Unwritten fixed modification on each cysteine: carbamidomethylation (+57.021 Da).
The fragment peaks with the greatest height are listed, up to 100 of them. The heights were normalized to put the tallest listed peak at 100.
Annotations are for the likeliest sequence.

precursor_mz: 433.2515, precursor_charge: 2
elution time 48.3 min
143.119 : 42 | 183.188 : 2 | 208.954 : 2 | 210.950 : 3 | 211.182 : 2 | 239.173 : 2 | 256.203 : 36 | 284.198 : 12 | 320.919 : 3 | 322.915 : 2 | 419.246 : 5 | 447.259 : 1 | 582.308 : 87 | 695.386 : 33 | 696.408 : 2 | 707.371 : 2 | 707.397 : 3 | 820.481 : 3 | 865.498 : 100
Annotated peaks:
- 143.12: a2
- 256.20: a3
- 284.20: b3
- 419.25: y3
- 447.26: b4
- 582.31: y4
- 695.39: y5
- 865.50: parent
Proposed peptides:
1) VALYMLR, 0.90
Chemical formula: C40H68N10O9S
Intensity explained: 92%
Bond coverage: 3 of 6
Neutral mass: 864.488 Da
Order taken from the database: V1-A2, M5-R7

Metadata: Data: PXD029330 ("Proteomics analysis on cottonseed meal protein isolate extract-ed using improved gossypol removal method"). The sample was sourced from Gossypium hirsutum. Alkaline protein extraction and acid precipitation, then 0.34 M phosphoric acid in 95% ethanol gossypol removal. Filter-based trypsin digestion. Nano-LC C18, 75 min gradient, TripleTOF 6600 data-dependent acquisition, top 30 precursors. The sample: material: cottonseed meal protein isolate; treatment: gossypol removal (phosphoric acid in ethanol). Enzymatic digestion was performed using trypsin. The instrument used was TripleTOF 6600.